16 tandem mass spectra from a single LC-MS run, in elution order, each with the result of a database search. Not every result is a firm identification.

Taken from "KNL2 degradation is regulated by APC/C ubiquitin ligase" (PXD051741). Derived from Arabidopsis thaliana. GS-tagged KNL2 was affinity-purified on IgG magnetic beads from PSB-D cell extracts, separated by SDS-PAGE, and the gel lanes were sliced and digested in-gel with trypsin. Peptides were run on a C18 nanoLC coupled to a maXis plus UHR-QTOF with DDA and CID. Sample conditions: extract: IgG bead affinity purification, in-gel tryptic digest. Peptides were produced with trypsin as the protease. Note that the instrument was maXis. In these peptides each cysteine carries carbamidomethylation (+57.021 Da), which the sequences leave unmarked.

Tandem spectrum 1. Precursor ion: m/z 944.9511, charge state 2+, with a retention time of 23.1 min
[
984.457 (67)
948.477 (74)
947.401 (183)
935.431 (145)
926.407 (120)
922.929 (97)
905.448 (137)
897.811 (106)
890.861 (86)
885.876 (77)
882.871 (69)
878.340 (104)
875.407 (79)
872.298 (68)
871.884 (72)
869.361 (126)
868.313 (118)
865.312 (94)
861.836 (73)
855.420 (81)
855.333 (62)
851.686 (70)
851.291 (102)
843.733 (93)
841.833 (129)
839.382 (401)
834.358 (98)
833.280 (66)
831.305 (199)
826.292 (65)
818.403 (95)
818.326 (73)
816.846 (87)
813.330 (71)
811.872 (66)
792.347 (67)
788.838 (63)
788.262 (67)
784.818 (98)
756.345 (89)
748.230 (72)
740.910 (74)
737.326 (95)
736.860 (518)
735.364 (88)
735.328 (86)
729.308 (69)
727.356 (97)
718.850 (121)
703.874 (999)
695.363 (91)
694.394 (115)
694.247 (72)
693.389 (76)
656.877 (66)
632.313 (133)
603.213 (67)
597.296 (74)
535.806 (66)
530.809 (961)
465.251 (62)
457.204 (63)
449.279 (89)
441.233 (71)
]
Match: VPASQGSEVESSVGGGSAQR
P(correct): 70%
Competing matches: anything else, probability 30%
Annotation: y(7)+ = 632.313; y(9)+ = 818.403; y(10)+ = 905.448; b(8)+ = 756.345; b(9)+ = 855.420; b(10)+ = 984.457; b(5)-H2O+ = 465.251

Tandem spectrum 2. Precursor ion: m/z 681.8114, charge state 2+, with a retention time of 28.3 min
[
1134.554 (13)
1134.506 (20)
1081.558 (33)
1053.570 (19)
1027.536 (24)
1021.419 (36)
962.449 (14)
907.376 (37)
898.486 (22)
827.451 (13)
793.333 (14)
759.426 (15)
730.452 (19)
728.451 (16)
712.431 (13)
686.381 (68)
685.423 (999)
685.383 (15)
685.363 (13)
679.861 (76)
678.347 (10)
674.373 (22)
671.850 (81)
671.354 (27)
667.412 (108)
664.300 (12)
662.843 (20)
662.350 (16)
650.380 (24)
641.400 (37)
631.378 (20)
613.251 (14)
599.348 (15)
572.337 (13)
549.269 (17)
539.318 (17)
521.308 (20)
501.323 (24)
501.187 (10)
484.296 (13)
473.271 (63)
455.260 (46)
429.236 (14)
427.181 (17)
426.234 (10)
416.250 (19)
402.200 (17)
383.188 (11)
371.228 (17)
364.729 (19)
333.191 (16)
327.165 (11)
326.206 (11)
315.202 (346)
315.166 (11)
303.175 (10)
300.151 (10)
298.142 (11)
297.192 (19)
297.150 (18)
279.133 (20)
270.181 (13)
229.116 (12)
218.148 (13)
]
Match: EVINNEDSEWK
P(correct): 90%
Competing matches: nothing close
PTMs: none; Formula: C58H87N15O23; Theoretical neutral mass: 1361.6099 Da; Precursor error: -1.2 ppm; Order taken from the database: E1-V2, S8-E9, W10-K11
Annotation: y(2)+ = 333.191; y(4)+ = 549.269; y(5)+ = 664.300; y(6)+ = 793.333; y(7)+ = 907.376; y(8)+ = 1021.419; y(9)+ = 1134.506; b(2)+ = 229.116

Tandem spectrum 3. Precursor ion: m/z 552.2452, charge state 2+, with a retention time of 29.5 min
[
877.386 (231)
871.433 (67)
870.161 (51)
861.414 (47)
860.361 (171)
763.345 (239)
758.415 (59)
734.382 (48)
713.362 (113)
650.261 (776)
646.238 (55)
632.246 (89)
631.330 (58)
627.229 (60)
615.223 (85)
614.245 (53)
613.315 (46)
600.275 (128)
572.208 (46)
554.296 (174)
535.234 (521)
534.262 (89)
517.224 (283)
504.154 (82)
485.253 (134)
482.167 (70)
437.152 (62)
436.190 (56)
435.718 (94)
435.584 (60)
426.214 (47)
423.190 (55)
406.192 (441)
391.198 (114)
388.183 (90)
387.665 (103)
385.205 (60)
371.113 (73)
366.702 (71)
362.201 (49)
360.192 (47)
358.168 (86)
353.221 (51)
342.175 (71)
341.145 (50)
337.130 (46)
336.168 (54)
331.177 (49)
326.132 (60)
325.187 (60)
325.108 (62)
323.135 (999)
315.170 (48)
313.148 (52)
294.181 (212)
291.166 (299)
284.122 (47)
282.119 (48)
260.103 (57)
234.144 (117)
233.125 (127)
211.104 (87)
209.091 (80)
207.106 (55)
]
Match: EPNLDEDGSK
P(correct): 99%
Competing matches: nothing close
PTMs: none; Formula: C44H70N12O21; Theoretical neutral mass: 1102.4778 Da; Precursor error: -1.8 ppm; Order taken from the database: E1-P2, S9-K10
Annotation: y(2)+ = 234.144; y(3)+ = 291.166; y(4)+ = 406.192; y(5)+ = 535.234; y(6)+ = 650.261; y(7)+ = 763.345; y(8)+ = 877.386; b(3)+ = 341.145; y(4)-H2O+ = 388.183; y(5)-H2O+ = 517.224; y(6)-H2O+ = 632.246; y(8)-NH3+ = 860.361; b(2)-H2O+ = 209.091; b(3)-H2O+ = 323.135; a(3)+ = 313.148; internal-PNL = 325.187

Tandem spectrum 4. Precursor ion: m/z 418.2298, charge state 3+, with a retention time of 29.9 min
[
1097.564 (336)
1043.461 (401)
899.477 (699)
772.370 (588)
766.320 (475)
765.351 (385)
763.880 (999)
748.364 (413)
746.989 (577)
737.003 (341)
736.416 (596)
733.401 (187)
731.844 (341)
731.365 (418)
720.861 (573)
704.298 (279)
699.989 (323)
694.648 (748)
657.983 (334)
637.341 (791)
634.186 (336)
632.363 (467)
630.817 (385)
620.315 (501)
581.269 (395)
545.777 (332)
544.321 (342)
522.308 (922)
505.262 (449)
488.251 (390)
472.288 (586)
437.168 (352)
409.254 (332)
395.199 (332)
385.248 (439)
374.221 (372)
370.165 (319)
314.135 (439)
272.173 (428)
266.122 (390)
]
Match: KPQYVDHIPR
P(correct): 99%
Competing matches: nothing close
PTMs: none; Formula: C57H89N17O15; Theoretical neutral mass: 1251.6724 Da; Precursor error: -3.9 ppm; Protein match: ABC transporter E family member 2 (ABCE2, Q8LPJ4); Position in protein: 169-178; Order taken from the database: K1-Q3, P9-R10
Annotation: y(2)+ = 272.173; y(3)+ = 385.248; y(4)+ = 522.308; y(5)+ = 637.341; y(6)+ = 736.416; y(7)+ = 899.477; b(6)+ = 731.365; y(5)-NH3+ = 620.315; y(8)-H2O++ = 505.262; internal-PQYV = 488.251

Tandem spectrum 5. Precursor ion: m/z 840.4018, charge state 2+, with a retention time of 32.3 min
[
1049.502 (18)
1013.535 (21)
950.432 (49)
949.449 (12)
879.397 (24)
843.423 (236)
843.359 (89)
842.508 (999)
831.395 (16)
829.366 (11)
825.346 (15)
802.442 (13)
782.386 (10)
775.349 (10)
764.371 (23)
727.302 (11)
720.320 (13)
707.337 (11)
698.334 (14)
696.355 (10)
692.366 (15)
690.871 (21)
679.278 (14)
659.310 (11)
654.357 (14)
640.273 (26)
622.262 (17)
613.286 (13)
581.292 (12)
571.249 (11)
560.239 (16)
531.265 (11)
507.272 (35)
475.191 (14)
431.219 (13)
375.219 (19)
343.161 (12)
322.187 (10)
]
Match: TVASNGTVAN(deam)GGDNVFR
P(correct): 90%
Competing matches: nothing close
PTMs: deamidation on N10; Formula: C69H110N22O27; Theoretical neutral mass: 1678.7911 Da; Precursor error: -1.2 ppm; Order taken from the database: T1-T7, G11-V15, F16-R17
Annotation: y(2)+ = 322.187; y(7)+ = 764.371; y(8)+ = 879.397; y(9)+ = 950.432; y(10)+ = 1049.502; precursor-H2O++ = 831.395

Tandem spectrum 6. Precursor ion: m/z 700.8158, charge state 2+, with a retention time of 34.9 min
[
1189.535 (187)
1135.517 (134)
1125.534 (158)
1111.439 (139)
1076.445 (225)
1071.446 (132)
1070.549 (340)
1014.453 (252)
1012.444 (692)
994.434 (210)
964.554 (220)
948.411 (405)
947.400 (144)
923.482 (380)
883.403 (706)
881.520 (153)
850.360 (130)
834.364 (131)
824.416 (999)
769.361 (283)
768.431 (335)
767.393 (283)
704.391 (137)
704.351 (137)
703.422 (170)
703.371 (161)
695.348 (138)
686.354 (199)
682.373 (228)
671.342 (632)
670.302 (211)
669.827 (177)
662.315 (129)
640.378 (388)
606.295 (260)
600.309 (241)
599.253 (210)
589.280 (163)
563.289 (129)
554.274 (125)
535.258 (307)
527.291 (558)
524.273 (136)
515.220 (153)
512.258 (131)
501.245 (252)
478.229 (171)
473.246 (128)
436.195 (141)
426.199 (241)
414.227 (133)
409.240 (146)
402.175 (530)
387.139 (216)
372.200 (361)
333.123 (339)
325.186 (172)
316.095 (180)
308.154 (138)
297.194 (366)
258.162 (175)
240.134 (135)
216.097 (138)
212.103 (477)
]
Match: (+26)-NALENYAYNM(ox)R
P(correct): 80%
Competing matches: anything else, probability 20%
Annotation: y(3)+ = 436.195; y(4)+ = 599.253; y(5)+ = 670.302; y(7)+ = 947.400; y(8)+ = 1076.445; y(9)+ = 1189.535; b(2)+ = 212.103; b(3)+ = 325.186; y(3)-CH4SO+ = 372.200; y(4)-CH4SO+ = 535.258; y(5)-CH4SO+ = 606.295; y(6)-CH4SO+ = 769.361; y(7)-CH4SO+ = 883.403; y(8)-CH4SO+ = 1012.444; y(9)-CH4SO+ = 1125.534; b(8)-NH3+ = 948.411; a(3)+ = 297.194

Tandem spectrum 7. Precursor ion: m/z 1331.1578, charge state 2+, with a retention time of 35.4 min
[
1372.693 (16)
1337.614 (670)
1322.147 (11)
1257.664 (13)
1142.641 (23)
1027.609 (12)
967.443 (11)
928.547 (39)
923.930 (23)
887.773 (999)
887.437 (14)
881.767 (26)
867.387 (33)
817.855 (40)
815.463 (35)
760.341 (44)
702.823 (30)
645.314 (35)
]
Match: SSDVEKDKSEAIDN(deam)DVISPAVGSGIK
P(correct): 90%
Competing matches: nothing close
PTMs: deamidation on N14; Formula: C111H185N29O46; Theoretical neutral mass: 2660.3028 Da; Precursor error: -0.7 ppm; Order taken from the database: S1-I12, P19-K26
Annotation: y(9)+ = 815.463; y(10)+ = 928.547; y(11)+ = 1027.609; y(12)+ = 1142.641; y(13)+ = 1257.664; y(14)+ = 1372.693; b(13)++ = 702.823; b(14)++ = 760.341; b(15)++ = 817.855; b(16)++ = 867.387; b(17)++ = 923.930; b(18)++ = 967.443; precursor-H2O++ = 1322.147

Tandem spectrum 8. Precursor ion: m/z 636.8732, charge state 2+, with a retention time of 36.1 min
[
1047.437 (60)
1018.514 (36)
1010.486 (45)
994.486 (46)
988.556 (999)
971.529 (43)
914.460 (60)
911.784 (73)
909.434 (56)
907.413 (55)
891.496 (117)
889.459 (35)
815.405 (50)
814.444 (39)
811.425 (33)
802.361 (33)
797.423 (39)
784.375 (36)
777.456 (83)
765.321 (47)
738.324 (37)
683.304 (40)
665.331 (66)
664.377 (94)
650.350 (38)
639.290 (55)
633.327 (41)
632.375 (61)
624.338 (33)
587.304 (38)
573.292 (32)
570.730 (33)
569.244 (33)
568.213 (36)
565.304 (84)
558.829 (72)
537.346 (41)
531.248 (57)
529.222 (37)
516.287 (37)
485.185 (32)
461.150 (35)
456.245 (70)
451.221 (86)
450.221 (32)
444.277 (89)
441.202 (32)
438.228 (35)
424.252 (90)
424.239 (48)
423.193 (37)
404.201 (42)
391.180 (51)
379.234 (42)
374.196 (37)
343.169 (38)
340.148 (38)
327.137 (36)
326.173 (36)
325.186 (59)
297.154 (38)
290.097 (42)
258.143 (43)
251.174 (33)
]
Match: GVKPNLVIYNR
P(correct): 99%
Competing matches: nothing close
PTMs: none; Formula: C58H97N17O15; Theoretical neutral mass: 1271.7350 Da; Precursor error: -2.5 ppm; Order taken from the database: G1-V2, I8-R11
Annotation: y(4)+ = 565.304; y(5)+ = 664.377; y(6)+ = 777.456; y(7)+ = 891.496; y(8)+ = 988.556; y(9)++ = 558.829; y(8)-NH3+ = 971.529; internal-PNL = 325.186; internal-PNLV = 424.252

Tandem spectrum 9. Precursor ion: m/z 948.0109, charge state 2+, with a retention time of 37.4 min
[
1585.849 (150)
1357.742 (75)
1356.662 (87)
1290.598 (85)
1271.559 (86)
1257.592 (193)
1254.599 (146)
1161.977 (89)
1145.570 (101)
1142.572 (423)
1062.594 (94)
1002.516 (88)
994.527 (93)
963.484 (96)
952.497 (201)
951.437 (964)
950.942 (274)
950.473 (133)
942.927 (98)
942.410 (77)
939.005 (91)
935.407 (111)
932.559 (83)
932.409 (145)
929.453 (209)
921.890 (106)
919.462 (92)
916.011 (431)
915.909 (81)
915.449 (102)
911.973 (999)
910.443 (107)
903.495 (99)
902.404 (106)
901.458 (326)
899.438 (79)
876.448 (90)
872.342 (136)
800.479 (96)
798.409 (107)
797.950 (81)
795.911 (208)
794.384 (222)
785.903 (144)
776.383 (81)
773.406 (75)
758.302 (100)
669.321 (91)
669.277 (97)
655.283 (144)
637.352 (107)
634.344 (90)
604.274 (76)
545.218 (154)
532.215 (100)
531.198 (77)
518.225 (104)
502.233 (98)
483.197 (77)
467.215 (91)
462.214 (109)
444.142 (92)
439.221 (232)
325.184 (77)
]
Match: TIISGTAEKPM(ox)IVVEYK
P(correct): 65%
Competing matches: anything else, probability 35%
Annotation: y(3)+ = 439.221; y(5)+ = 637.352; y(8)+ = 994.527; b(8)+ = 773.406; b(11)+ = 1145.570; b(13)+ = 1357.742; b(15)+ = 1585.849; precursor-CH4SO++ = 916.011; precursor-H2O++ = 939.005

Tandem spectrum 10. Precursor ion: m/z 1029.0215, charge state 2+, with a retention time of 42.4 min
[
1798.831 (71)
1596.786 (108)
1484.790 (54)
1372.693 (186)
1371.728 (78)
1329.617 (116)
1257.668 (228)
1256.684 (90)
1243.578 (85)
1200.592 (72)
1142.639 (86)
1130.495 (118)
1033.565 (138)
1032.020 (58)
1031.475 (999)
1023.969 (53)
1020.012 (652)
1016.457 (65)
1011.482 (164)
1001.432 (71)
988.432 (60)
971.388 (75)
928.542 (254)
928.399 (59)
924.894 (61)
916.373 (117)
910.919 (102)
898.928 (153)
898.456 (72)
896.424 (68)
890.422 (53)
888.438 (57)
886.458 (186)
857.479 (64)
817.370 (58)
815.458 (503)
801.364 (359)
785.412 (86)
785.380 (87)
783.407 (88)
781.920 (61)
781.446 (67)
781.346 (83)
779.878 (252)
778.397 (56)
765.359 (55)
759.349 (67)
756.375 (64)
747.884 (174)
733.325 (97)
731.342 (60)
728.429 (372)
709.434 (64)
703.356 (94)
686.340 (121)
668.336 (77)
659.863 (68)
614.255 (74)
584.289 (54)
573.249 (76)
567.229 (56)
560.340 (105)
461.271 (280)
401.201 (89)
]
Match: (ac)-DKSEAIDNDVISPAVGSGIK
P(correct): 75%
Competing matches: anything else, probability 25%
Annotation: y(5)+ = 461.271; y(6)+ = 560.340; y(8)+ = 728.429; y(9)+ = 815.458; y(10)+ = 928.542; y(12)+ = 1142.639; y(13)+ = 1256.684; y(14)+ = 1371.728; y(15)+ = 1484.790; y(18)++ = 886.458; b(5)+ = 573.249; b(6)+ = 686.340; b(7)+ = 801.364; b(12)+ = 1329.617; b(15)+ = 1596.786; b(6)-H2O+ = 668.336; b(18)-H2O++ = 890.422; precursor-H2O++ = 1020.012; internal-SEAI = 401.201

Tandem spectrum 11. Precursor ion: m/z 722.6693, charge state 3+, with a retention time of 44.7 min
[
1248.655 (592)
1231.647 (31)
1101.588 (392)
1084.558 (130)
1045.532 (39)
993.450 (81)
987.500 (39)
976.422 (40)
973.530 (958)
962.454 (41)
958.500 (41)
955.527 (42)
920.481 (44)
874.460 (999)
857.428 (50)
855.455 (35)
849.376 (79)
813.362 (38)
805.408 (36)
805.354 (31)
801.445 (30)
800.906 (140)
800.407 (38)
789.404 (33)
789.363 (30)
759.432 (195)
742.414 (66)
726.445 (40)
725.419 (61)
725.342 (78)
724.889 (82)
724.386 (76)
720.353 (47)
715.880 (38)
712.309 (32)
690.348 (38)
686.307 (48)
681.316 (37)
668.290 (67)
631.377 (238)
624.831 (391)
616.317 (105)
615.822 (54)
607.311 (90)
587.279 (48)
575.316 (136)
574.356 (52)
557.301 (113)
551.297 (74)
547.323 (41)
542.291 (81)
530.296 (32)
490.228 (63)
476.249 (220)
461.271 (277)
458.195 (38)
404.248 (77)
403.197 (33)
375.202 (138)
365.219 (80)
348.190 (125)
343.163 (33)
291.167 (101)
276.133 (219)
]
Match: QLQHWDGGAPNLYDISGSAH
P(correct): 85%
Competing matches: anything else, probability 15%
PTMs: none; Formula: C95H136N28O31; Theoretical neutral mass: 2164.9926 Da; Precursor error: -3.0 ppm; Order taken from the database: Q1-A9, P10-N11, D14-I15, S16-H20
Annotation: y(5)+ = 458.195; y(7)+ = 686.307; y(8)+ = 849.376; y(9)+ = 962.454; y(11)++ = 587.279; b(9)+ = 993.450; b(9)-NH3+ = 976.422; b(14)-H2O++ = 789.363

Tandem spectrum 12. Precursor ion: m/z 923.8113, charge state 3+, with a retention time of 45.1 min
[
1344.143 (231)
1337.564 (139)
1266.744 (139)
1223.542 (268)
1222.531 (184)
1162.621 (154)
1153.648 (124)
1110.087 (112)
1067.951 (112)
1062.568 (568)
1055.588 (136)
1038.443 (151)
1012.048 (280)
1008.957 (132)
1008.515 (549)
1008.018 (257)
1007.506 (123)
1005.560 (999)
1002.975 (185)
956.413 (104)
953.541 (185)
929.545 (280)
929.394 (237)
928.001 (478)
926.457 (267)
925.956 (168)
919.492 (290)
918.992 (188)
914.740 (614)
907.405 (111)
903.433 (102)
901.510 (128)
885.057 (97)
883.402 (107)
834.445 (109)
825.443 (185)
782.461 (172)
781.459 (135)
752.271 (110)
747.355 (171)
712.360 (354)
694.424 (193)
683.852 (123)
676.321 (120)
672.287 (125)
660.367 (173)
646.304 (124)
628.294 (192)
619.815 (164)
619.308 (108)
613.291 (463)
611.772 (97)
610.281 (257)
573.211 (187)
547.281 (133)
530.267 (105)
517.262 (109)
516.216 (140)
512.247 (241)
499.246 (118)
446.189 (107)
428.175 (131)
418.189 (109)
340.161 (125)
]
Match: SATGESLTSEQQNGLLVTTASPHSLLK
P(correct): 90%
Competing matches: nothing close
PTMs: none; Formula: C117H197N33O44; Theoretical neutral mass: 2768.4192 Da; Precursor error: -2.6 ppm; Order taken from the database: S1-E5, S6-L7, S9-L15, V17-T18, T19-A20, P22-K27
Annotation: y(6)+ = 694.424; y(7)+ = 781.459; y(9)+ = 953.541; y(11)+ = 1153.648; y(12)+ = 1266.744; y(19)++ = 1012.048; y(20)++ = 1062.568; y(22)++ = 1162.621; b(5)+ = 446.189; b(7)+ = 646.304; b(8)+ = 747.355; b(5)-H2O+ = 428.175; b(7)-H2O+ = 628.294

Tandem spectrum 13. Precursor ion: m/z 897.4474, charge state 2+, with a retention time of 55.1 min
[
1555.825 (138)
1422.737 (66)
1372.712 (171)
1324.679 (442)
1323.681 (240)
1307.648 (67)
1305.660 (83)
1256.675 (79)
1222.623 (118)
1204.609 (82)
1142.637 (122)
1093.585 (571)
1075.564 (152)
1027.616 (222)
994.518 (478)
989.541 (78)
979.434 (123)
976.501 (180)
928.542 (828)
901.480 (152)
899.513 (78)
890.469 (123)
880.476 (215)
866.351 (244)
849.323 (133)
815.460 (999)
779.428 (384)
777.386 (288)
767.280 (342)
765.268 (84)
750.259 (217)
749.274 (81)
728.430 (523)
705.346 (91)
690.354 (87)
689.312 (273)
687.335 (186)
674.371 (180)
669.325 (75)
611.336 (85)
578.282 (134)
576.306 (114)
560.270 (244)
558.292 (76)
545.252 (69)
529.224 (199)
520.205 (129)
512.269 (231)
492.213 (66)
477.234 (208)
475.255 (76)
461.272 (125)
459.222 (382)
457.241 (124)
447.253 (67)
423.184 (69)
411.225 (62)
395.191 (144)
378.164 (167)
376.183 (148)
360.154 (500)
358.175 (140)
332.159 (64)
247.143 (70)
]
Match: SEAIDNDVISPAVGSGIK, carrying a sodium ion in place of a proton (+21.982 Da) at an undetermined site
P(correct): 90%
Competing matches: nothing close
Annotation: y(5)+ = 461.272; y(8)+ = 728.430; y(9)+ = 815.460; y(10)+ = 928.542; y(11)+ = 1027.616; y(12)+ = 1142.637; y(13)+ = 1256.675; y(16)+ = 1555.825; b(4)+ = 423.184; b(7)+ = 767.280; b(8)+ = 866.351; b(9)+ = 979.434; b(5)-H2O+ = 520.205; b(7)-H2O+ = 749.274; b(7)-NH3+ = 750.259; b(8)-NH3+ = 849.323; a(4)+ = 395.191

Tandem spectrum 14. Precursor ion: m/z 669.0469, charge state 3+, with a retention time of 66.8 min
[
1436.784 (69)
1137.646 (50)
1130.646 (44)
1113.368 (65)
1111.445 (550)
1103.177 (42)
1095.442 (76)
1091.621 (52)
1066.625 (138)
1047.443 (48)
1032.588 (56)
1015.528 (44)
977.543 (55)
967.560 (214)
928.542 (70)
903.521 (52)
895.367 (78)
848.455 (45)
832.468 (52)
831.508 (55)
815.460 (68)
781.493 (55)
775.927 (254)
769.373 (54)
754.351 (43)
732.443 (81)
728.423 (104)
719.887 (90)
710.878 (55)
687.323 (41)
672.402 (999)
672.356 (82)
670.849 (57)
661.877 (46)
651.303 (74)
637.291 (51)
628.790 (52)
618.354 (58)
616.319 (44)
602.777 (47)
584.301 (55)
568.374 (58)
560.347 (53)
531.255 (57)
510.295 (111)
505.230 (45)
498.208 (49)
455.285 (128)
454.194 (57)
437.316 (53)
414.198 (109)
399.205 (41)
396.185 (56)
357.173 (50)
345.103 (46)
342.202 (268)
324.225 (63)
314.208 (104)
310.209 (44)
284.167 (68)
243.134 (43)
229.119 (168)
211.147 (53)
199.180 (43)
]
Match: LDILLN(deam)GQAVDALATIVHK
P(correct): 90%
Competing matches: nothing close
PTMs: deamidation on N6; Formula: C90H153N23O28; Theoretical neutral mass: 2004.1255 Da; Precursor error: -3.3 ppm; Order taken from the database: L1-D2, G7-Q8, D11-A12, L13-V17, H18-K19
Annotation: y(2)+ = 284.167; y(7)+ = 781.493; y(9)+ = 967.560; y(10)+ = 1066.625; y(11)+ = 1137.646; y(13)++ = 661.877; y(15)++ = 775.927; y(16)++ = 832.468; b(2)+ = 229.119; b(3)+ = 342.202; b(4)+ = 455.285; b(5)+ = 568.374; y(14)-NH3++ = 710.878; a(3)+ = 314.208; internal-AVDA = 357.173; internal-LN(deam)GQ = 414.198

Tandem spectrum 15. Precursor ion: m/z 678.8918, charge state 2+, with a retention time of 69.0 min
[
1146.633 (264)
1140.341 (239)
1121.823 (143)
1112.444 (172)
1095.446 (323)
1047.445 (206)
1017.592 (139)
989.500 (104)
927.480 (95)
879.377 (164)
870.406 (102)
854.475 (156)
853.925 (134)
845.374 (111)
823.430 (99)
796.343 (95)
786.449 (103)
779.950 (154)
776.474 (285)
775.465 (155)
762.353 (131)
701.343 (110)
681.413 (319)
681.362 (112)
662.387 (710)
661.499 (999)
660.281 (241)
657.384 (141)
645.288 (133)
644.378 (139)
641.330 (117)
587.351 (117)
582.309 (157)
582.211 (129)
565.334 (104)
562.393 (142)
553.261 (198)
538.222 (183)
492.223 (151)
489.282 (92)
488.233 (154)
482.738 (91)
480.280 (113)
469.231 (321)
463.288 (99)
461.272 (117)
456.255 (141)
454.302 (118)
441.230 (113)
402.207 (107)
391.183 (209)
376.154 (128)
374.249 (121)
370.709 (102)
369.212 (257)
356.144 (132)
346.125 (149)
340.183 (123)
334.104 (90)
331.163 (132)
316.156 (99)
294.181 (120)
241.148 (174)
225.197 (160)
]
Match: (+26)-LAEELLPSAIFK
P(correct): 90%
Competing matches: nothing close
PTMs: an acetaldehyde adduct on the N-terminus; Theoretical neutral mass: 1355.7701 Da; Precursor error: -0.7 ppm; Order taken from the database: L1-A2, S8-I10, F11-K12
Annotation: y(2)+ = 294.181; y(5)+ = 565.334; y(6)+ = 662.387; y(7)+ = 775.465; y(9)+ = 1017.592; y(10)+ = 1146.633; b(3)+ = 340.183; b(4)+ = 469.231; b(5)+ = 582.309; y(4)-NH3+ = 461.272; y(6)-H2O+ = 644.378; a(4)+ = 441.230; internal-LPSA = 369.212

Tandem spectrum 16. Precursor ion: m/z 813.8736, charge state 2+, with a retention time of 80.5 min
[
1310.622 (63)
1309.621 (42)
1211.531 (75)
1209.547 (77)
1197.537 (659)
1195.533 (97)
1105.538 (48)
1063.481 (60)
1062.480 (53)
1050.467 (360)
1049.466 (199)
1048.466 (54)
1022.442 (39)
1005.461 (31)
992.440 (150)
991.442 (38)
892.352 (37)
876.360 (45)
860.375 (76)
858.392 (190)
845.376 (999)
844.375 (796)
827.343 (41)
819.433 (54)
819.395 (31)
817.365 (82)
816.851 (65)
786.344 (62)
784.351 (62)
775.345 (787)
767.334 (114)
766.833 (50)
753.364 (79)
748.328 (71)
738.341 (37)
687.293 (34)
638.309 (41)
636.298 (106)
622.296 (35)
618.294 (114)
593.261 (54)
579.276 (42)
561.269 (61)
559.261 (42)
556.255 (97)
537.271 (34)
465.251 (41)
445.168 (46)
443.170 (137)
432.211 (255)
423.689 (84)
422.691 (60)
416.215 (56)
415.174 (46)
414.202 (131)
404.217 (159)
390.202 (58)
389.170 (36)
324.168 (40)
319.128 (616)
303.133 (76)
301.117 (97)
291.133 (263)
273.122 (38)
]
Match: (ac)-EFIFGFPPCWER
P(correct): 35%
Competing matches: anything else, probability 65%
Annotation: y(6)+ = 844.375; y(6)++ = 422.691; y(7)+ = 991.442; y(8)+ = 1048.466; y(9)+ = 1195.533; b(2)+ = 319.128; b(3)+ = 432.211; b(4)+ = 579.276; b(5)+ = 636.298; y(6)-NH3+ = 827.343; b(2)-H2O+ = 301.117; b(3)-H2O+ = 414.202; b(4)-H2O+ = 561.269; b(5)-H2O+ = 618.294; a(2)+ = 291.133; a(3)+ = 404.217; internal-FIFG = 465.251